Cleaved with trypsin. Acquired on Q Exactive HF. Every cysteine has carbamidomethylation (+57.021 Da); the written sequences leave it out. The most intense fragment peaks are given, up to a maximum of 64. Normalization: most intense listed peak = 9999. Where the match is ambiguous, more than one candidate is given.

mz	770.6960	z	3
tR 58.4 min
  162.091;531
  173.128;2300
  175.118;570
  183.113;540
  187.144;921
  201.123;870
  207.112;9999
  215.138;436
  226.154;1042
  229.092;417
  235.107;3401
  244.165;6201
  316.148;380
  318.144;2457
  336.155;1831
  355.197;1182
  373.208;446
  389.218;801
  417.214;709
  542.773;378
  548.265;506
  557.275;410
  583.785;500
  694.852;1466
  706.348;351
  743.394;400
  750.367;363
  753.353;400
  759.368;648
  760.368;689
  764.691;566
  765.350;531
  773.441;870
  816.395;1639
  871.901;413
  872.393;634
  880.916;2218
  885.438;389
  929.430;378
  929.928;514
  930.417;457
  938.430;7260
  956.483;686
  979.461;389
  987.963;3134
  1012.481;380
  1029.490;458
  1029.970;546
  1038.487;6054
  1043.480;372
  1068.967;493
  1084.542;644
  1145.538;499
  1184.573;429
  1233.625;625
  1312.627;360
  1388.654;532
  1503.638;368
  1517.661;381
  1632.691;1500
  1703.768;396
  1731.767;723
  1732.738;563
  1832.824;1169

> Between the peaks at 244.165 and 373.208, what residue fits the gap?
The gap amounts to 129.043; the matching residue is glutamate (E) at residue mass 129.043.

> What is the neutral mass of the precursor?
Mass (neutral) 2309.066 Da, computed as (m/z − 1.00728) × 3.

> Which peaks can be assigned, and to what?
244.165 = y(2) | 373.208 = y(3) | 760.368 = y(6) | 694.852 = y(11)^2+ | 759.368 = y(12)^2+ | 816.395 = y(13)^2+ | 880.916 = y(14)^2+ | 938.430 = y(15)^2+ | 987.963 = y(16)^2+ | 1038.487 = y(17)^2+ | 235.107 = b(2) | 336.155 = b(3) | 226.154 = y(2)-H2O | 355.197 = y(3)-H2O | 750.367 = y(12)-H2O^2+ | 929.430 = y(15)-H2O^2+ | 1029.490 = y(17)-H2O^2+ | 1029.970 = y(17)-NH3^2+ | 318.144 = b(3)-H2O | 417.214 = b(4)-H2O | 207.112 = a(2) | 764.691 = precursor-H2O^3+ | 173.128 = int TV-CO | 183.113 = int TV-H2O | 201.123 = int TV | 316.148 = int TVD | 929.928 = y(15)-H2O^2+ iso1

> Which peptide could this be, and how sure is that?
SFTVDENEPVRFECQVEPK (confident, 99%)